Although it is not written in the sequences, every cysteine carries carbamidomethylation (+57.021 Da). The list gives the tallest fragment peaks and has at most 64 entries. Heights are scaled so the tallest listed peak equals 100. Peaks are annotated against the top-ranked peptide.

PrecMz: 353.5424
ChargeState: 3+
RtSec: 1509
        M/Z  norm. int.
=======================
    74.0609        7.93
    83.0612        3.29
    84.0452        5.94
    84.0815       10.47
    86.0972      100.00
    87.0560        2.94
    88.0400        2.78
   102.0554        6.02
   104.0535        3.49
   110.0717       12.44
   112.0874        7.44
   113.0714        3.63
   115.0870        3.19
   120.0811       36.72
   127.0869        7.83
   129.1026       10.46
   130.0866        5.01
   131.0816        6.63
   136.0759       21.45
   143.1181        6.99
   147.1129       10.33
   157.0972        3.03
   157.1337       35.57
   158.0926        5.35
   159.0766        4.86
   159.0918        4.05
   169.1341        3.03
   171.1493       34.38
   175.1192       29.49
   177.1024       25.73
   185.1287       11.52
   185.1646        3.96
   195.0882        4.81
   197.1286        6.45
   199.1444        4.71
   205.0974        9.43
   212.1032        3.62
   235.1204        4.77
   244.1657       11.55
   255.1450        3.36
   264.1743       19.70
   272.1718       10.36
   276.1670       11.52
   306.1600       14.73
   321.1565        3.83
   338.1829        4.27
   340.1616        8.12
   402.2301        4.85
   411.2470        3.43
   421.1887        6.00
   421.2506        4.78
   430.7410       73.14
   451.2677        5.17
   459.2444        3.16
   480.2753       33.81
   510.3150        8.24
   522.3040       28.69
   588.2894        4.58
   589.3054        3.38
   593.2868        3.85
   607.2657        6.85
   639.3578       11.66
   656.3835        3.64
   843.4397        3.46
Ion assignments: 175.1192: y1 +R, 272.1718: y2 +P, 264.1743: y4^2 +VR, 656.3835: y5 +E, 402.2301: y6^2 +F, 430.7410: y7^2 +G, 480.2753: y8^2 +V, 199.1444: b2 +VV, 158.0926: y1-17, 255.1450: y2-17, 411.2470: y3-17, 510.3150: y4-17, 639.3578: y5-17, 171.1493: a2, 84.0452: Imm-E-18, 102.0554: Imm-E, 112.0874: Imm-R-17, 120.0811: Imm-F
Peptide call: VVGFEVRPR
Confidence in the match: 0.99
Precursor error: +2.0 ppm
Intensity explained: 39%
Bonds covered: 7 of 8
Observed mass: 1057.605 Da

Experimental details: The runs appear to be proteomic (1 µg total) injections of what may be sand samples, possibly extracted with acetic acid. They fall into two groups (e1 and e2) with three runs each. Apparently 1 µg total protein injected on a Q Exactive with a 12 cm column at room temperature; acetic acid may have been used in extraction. Peptides were generated by digestion with trypsin. Which fragmentation method? HCD.